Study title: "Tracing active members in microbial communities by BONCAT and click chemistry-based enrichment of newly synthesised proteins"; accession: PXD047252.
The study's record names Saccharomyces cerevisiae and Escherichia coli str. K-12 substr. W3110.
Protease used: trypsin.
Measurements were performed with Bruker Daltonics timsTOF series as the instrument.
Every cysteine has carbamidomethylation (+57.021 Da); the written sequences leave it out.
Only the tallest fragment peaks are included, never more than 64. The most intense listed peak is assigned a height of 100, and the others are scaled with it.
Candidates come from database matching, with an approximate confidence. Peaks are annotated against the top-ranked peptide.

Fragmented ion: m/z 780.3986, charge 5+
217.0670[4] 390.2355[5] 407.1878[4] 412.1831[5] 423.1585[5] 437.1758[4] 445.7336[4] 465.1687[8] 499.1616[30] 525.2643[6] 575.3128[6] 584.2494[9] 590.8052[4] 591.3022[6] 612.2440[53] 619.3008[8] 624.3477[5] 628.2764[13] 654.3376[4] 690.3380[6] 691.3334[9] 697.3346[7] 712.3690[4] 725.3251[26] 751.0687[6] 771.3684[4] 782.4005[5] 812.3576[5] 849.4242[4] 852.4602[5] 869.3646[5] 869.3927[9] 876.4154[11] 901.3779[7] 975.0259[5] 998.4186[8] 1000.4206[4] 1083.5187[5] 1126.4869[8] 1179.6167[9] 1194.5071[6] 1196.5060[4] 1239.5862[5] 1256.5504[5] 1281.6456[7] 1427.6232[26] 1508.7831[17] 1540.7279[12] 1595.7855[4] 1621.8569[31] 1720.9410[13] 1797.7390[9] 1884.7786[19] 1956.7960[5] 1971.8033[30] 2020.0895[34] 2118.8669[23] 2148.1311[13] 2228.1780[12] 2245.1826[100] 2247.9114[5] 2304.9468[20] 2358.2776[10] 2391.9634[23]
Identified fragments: 575.3128 = y5, 712.3690 = y6 +H, 590.8052 = y10(2+), 1281.6456 = y11 +T, 1508.7831 = y13 +NL, 1621.8569 = y14 +I, 1720.9410 = y15 +V, 975.0259 = y17(2+) +DL, 2020.0895 = y18 +A, 2148.1311 = y19 +Q, 2245.1826 = y20 +P, 2358.2776 = y21 +I, 1427.6232 = b13, 1540.7279 = b14 +L, 852.4602 = y15-NH3(2+), 2228.1780 = y20-NH3, 412.1831 = internal PQAD, 525.2643 = internal PQADL, 591.3022 = y10(2+) iso1
Interpretation: ATEN(deam)GFKVGTYEELIPQADLVINLTPDKQHSDVVR
Probability correct: 75%
Measured neutral mass: 3896.957 Da